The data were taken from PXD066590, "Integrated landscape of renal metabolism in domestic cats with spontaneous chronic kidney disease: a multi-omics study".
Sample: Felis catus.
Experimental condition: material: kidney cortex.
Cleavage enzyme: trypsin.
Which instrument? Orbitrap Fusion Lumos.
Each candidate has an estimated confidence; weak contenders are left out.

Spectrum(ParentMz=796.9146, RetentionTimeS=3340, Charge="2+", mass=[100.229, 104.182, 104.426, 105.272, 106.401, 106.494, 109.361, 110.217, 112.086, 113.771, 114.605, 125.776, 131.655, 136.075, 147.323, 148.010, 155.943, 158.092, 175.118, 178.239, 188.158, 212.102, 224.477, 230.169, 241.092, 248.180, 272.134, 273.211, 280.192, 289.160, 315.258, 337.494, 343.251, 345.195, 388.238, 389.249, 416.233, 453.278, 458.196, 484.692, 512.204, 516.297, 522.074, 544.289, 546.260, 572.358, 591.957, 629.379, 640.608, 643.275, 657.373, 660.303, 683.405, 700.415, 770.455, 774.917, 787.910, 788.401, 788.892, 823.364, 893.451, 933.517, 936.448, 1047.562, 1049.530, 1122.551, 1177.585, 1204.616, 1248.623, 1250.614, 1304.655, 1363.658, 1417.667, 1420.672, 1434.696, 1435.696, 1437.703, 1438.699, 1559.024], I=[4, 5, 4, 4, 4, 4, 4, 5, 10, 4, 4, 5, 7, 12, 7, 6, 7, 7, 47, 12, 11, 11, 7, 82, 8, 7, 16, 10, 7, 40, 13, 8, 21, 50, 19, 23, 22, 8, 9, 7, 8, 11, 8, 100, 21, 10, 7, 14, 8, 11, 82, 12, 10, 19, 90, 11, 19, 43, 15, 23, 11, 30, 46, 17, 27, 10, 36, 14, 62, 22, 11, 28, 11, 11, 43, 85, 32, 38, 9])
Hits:
1. (tmt)-DAQILYNAGENR | 99%
Monoisotopic mass: 1591.8157 Da
Mass error: -0.7 ppm
Protein match: Annexin (ANXA3, A0ABI7Z9A7)
Residues: 324-335
Organism: Felis catus
Residues the ladder does not order: A8-E10
Fragment assignments:
R-NH3 immonium 112.086
Y immonium 136.075
y1-NH3 158.092
y1 175.118
cleaved tag 230.169
y2-NH3 272.134
y2 289.160
b1 345.195
a2 388.238
b2 416.233
y4-NH3 458.196
a3 516.297
b3 544.289
y5 546.260
a4 629.379
y6-NH3 643.275
b4 657.373
y6 660.303
b5 770.455
p-H2O 2+ 787.910
p-NH3 2+ 788.401
y7 823.364
b6 933.517
y8 936.448
b7 1047.562
y9 1049.530
y10 1177.585
y11 1248.623
b10 1304.655